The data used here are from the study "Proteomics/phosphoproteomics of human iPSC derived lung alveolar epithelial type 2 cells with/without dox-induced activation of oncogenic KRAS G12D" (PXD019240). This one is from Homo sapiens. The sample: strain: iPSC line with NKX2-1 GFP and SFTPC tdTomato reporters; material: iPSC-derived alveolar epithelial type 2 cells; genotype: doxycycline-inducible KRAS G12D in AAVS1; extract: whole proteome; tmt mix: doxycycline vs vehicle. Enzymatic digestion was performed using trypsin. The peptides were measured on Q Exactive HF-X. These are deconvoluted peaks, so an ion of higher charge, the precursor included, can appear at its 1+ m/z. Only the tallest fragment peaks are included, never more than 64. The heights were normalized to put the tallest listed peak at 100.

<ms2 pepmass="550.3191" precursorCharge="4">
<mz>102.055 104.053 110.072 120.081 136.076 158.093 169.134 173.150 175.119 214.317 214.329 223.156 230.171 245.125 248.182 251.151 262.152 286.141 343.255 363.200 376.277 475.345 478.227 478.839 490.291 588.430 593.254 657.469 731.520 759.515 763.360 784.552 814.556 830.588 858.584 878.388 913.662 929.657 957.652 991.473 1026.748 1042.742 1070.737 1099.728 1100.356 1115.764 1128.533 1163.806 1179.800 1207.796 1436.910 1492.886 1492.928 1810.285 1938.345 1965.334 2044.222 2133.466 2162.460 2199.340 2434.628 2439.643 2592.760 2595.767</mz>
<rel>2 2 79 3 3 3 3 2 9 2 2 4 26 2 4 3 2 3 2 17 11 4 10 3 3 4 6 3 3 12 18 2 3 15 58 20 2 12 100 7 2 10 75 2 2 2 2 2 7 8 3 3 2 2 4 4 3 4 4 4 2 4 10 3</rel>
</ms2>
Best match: [+229.1629]-AK[+229.1629]TVVLHIDGLDDTSR (prob. 99%)
Calculated monoisotopic mass: 2197.2472 Da
Precursor mass error: +0.0 ppm
Intensity explained: 81%
Fragment annotation: 175.119: y1, 262.152: y2, 363.200: y3, 478.227: y4, 593.254: y5, 763.360: y7, 878.388: y8, 991.473: y9, 1128.533: y10, 759.515: b3, 858.584: b4, 957.652: b5, 1070.737: b6, 1207.796: b7, 1492.928: b10, 158.093: y1-NH3, 245.125: y2-NH3, 731.520: a3, 830.588: a4, 929.657: a5, 1042.742: a6, 1179.800: a7, 223.156: internal LH-CO, 251.151: internal LH, 286.141: internal IDG, 110.072: Imm-H, 230.171: cleaved tag